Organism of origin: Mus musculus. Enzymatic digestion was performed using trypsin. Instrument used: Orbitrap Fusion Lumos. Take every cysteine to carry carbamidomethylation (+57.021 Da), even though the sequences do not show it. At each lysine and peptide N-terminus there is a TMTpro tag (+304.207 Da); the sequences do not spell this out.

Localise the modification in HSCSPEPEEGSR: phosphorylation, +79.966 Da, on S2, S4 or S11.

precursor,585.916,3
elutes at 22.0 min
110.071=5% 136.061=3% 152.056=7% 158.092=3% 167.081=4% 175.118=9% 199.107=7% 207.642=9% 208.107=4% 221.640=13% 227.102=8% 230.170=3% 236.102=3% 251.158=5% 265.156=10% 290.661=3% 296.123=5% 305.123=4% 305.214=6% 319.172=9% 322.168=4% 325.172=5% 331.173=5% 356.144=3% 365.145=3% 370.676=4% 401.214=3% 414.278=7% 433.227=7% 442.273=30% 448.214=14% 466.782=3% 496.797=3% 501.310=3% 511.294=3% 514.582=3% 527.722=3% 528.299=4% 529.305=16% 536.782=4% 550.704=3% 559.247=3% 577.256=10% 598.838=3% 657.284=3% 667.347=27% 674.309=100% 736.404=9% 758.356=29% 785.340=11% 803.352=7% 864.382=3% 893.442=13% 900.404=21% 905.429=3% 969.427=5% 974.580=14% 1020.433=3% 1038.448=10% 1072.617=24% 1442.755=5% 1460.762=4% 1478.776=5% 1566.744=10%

The position is S4, as in HSCS[Phospho]PEPEEGSR. Evidence: b2 2+ at 265.156 and b2 at 529.305. Fits S4. Does not fit S2. Modification at S4 explains y4 at 448.214, y6 at 674.309 and y8 at 900.404; modification at S11 does not.

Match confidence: firm
Ions assigned:
mz,ion
110.071,Imm-H
158.092,y1-NH3
175.118,y1
199.107,int(PE-CO)
221.640,b1 2+
227.102,int(PE)
265.156,b2 2+
305.214,cleaved tag
319.172,y3
356.144,int(EPE)
414.278,a1
442.273,b1
448.214,y4
501.310,a2
511.294,b2-H2O
529.305,b2
559.247,y5-H2O
577.256,y5
657.284,y6-NH3
674.309,y6
758.356,b4-H3PO4
785.340,y7-H2O
803.352,y7
900.404,y8
969.427,y9-H3PO4